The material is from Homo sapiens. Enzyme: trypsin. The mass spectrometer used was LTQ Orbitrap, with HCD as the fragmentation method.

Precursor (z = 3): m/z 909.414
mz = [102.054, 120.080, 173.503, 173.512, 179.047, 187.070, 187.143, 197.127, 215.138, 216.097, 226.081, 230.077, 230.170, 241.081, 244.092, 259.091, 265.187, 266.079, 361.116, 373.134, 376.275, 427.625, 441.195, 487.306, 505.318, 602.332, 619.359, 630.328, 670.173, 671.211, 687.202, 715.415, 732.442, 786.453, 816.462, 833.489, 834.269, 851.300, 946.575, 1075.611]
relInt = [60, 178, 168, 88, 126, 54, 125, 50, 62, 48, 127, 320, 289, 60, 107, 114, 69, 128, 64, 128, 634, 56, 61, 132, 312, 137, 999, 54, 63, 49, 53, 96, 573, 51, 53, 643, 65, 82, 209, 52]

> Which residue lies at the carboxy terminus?
That is lysine (K).

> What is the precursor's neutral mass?
The m/z less the proton mass (1.00728), all multiplied by 3, is 2725.220 Da.

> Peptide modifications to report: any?
Yes, this peptide carries a TMT 6/10/11-plex tag on K21.

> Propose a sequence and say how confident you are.
DNMNDNFLEGEEENELTLNEK[+229.1629] (0.99)

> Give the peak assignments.
619.36 → y3
833.49 → y5
376.28 → y1
732.44 → y4
230.08 → b2
505.32 → y2
230.17 → intact tag
946.58 → y6
120.08 → imm(F)
602.33 → y3-NH3
487.31 → y2-H2O
373.13 → int EEN
226.08 → int EN-H2O
187.14 → int LT-CO
259.09 → int EE
244.09 → int EN
715.42 → y4-NH3
851.30 → b7
834.27 → b7-NH3
361.12 → b3
215.14 → int LT
102.05 → imm(E)
241.08 → int EE-H2O
187.07 → int EG
687.20 → b6-NH3
816.46 → y5-NH3
1075.61 → y7
197.13 → int LT-H2O
216.10 → int EN-CO

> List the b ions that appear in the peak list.
b2, b3 and b7.

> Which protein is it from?
Secretogranin-1 (CHGB, P05060), residues 540 to 560.